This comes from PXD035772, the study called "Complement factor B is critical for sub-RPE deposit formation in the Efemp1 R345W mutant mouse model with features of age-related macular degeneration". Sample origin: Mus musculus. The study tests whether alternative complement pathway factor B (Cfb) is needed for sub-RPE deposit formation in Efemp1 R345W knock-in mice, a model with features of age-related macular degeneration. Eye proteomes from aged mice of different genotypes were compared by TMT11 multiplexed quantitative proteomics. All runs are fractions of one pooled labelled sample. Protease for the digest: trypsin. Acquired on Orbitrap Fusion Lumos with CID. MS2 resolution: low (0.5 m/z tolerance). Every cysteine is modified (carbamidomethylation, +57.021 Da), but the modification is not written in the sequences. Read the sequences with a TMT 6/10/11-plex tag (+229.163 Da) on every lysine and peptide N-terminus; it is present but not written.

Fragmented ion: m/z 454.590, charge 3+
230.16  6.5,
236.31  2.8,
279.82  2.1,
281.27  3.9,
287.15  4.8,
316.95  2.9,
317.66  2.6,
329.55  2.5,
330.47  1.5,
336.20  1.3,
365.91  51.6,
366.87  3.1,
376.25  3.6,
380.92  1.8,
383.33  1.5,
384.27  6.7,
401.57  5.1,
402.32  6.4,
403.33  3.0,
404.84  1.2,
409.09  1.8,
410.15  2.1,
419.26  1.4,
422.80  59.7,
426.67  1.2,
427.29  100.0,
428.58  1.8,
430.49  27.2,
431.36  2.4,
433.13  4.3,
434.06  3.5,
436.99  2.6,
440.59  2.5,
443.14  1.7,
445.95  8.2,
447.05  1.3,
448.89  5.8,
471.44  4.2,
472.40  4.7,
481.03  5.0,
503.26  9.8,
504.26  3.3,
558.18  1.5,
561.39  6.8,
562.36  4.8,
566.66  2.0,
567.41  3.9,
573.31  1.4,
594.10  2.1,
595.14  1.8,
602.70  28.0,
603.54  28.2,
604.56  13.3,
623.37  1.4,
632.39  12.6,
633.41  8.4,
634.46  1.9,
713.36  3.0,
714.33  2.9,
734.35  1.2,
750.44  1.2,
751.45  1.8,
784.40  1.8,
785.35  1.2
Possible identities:
#1 GDRGDAGQK (near certain)
Theoretical neutral mass: 1360.7465 Da; Intensity explained: 20%; Backbone bonds with an ion: 5 of 8; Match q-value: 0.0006
Assigned peaks:
287.15,b1+
316.95,y4++
365.91,b5++
376.25,y1+
384.27,b2-H2O+
402.32,b2+
481.03,y7++
561.39,y3+
632.39,y4+